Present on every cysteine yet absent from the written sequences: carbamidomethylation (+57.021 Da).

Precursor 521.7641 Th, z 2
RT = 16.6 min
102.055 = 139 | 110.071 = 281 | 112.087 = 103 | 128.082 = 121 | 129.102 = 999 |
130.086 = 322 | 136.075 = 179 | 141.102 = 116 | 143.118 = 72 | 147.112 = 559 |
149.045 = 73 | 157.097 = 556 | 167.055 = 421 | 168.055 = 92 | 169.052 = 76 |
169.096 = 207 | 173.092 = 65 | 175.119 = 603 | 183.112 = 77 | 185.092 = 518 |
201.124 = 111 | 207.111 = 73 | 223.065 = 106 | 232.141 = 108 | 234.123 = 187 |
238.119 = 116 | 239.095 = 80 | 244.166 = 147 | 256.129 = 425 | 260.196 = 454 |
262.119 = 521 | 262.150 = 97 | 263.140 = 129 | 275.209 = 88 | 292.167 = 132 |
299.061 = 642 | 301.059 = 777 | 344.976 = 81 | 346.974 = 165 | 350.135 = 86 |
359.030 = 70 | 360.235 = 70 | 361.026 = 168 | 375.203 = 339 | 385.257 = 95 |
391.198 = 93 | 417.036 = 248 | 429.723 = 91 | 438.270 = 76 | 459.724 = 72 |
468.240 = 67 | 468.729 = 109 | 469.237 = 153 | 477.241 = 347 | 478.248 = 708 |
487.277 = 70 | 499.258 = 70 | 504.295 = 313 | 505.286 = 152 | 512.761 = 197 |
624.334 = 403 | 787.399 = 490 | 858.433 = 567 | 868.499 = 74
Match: SPAYGEYKK
Estimated confidence: 99%
Competing matches: none
Modifications: none | Calculated monoisotopic mass: 1041.5131 Da | Error: +0.5 ppm | Intensity explained: 44% | Organism: Marchantia polymorpha | Order not fixed by the main ion series: G5-E6
Assigned peaks: y1 = 147.112, y2 = 275.209, y3 = 438.270, y5 = 624.334, y6 = 787.399, y7 = 858.433, y7²⁺ = 429.723, y8²⁺ = 478.248, b2 = 185.092, b3 = 256.129, y1-H2O = 129.102, y1-NH3 = 130.086, y8-H2O²⁺ = 469.237, b3-H2O = 238.119, a2 = 157.097, prec-H2O²⁺ = 512.761, internal-YGE = 350.135, immonium E = 102.055, immonium Y = 136.075

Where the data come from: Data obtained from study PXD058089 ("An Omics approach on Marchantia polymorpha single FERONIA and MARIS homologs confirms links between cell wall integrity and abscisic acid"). Species of origin: Marchantia polymorpha. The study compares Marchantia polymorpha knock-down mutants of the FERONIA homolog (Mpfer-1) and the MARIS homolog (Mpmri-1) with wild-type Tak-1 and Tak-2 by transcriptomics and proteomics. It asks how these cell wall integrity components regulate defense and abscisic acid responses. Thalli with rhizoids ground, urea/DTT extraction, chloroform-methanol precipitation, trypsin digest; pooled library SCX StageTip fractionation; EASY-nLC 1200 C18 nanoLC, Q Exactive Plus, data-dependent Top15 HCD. Recorded for this sample: run type: fraction series; material: thallus with rhizoids; pooled conditions: Tak-1, Tak-2, Mpfer-1, Mpmri-1; extract: strong cation exchange fractionation; fraction: SCX fraction 8. Protease for the digest: trypsin. Spectra from Q Exactive Plus, fragmentation method HCD.